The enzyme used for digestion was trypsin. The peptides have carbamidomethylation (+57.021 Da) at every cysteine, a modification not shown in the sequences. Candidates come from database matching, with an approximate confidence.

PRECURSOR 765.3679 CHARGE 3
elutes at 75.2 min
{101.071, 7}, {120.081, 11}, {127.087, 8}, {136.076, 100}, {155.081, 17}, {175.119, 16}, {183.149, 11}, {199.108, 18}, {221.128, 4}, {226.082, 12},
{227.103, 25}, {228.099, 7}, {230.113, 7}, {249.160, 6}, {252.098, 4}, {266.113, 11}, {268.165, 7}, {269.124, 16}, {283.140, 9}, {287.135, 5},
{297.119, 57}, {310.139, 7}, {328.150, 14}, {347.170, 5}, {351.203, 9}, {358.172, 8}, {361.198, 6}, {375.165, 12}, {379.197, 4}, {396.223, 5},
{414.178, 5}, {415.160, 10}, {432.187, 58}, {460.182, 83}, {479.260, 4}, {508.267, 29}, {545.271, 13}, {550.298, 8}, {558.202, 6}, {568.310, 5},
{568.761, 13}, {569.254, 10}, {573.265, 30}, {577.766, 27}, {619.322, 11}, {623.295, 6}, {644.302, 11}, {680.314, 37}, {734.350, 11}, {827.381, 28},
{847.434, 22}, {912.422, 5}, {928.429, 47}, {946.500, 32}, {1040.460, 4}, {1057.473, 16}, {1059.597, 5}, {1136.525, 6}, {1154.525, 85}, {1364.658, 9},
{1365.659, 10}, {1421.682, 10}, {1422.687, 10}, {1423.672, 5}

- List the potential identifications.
  [-17.0265]-QNAYIATQGPLPETFGDFWR
Match confidence: 99%

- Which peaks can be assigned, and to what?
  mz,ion
136.076,imm. Y
1154.525,y9
460.182,b4
432.187,a4
297.119,b3
928.429,y7
680.314,y5
573.265,b5
508.267,y3
827.381,y6
577.766,y9²⁺
227.103,int. PE
199.108,int. PE-CO
155.081,int. GP
269.124,a3
175.119,y1
1057.473,y8
328.150,int. PET
545.271,a5
568.761,y9-H2O²⁺
226.082,b2
120.081,imm. F
644.302,b6
1422.687,y12 isotope
1365.659,y11 isotope
1421.682,y12
569.254,y9-NH3²⁺
283.140,int. QGP
1364.658,y11
127.087,int. GP-CO
358.172,int. ATQG
310.139,int. PET-H2O
101.071,imm. Q
230.113,int. TQ
268.165,int. GPL
623.295,y4
361.198,y2
287.135,int. TQG
396.223,int. QGPL
912.422,b9-H2O

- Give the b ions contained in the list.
  b2, b3, b4, b5 and b6.

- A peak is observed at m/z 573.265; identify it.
  m/z 573.265 corresponds to b5, i.e. the first 5 residues (QNAYI), charge 1+.

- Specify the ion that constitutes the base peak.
  m/z 136.076 is assigned as imm. Y, that is, the immonium ion of tyrosine.